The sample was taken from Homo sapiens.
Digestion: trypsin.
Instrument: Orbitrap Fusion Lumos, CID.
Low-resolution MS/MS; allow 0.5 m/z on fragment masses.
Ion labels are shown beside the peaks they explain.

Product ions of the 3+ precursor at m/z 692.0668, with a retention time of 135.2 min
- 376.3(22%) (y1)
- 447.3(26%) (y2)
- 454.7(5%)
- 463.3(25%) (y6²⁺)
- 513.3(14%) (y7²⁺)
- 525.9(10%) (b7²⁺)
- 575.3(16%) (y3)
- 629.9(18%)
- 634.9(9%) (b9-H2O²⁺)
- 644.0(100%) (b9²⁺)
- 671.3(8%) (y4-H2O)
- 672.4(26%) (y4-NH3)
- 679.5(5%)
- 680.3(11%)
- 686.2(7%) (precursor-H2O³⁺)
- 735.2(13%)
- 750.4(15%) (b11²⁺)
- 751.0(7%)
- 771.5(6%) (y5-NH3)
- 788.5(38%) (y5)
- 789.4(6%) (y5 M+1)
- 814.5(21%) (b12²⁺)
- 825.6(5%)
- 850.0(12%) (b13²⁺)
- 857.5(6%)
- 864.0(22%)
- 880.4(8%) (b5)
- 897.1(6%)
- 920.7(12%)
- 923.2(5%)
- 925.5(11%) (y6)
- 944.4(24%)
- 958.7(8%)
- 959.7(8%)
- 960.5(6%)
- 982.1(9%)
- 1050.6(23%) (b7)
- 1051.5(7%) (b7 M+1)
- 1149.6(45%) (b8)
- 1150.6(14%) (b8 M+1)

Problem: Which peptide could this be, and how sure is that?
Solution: (tmt)-WLSYTLGVHVNQAK(tmt)
Confidence in the match: 99%

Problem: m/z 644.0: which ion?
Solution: The peak at m/z 644.0 is the ion b9²⁺, which here means the first 9 residues (WLSYTLGVH), charge 2+.

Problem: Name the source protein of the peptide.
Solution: DNA polymerase delta subunit 3 (POLD3, Q15054), residues 25 to 38.

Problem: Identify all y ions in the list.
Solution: y1, y2, y3, y5, y6 and y7.